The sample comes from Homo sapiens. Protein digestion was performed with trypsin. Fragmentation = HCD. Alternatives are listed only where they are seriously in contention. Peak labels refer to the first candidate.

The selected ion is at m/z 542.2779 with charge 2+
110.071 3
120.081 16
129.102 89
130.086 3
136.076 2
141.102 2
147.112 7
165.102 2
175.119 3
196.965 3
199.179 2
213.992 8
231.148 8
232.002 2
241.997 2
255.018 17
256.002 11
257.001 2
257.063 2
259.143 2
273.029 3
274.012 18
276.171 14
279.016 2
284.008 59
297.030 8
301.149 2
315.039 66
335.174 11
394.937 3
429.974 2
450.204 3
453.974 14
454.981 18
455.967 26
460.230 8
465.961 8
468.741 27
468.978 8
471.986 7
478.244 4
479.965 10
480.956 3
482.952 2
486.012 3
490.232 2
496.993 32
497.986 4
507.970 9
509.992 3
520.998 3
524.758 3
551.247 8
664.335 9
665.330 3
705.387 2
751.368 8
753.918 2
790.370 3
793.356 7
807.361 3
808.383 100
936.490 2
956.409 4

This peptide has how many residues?
10 amino acid residues.

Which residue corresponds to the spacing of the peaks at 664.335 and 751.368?
A gap of 87.033 fits serine (S), residue mass 87.032.

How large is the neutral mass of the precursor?
1082.541 Da, i.e. (m/z − 1.00728) × 2.

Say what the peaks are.
y1 147.112, y3 335.174, y5 551.247, y6 664.335, y7 751.368, y8 808.383, y9 936.490, y9²⁺ 468.741, b2 276.171, y1-H2O 129.102, y1-NH3 130.086, y8-H2O 790.370, b2-NH3 259.143, immonium F 120.081

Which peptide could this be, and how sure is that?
{"FKGSLSEGMK": "confident, 99%"}

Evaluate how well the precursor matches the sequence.
Theoretical m/z 542.2788; mass error -1.6 ppm.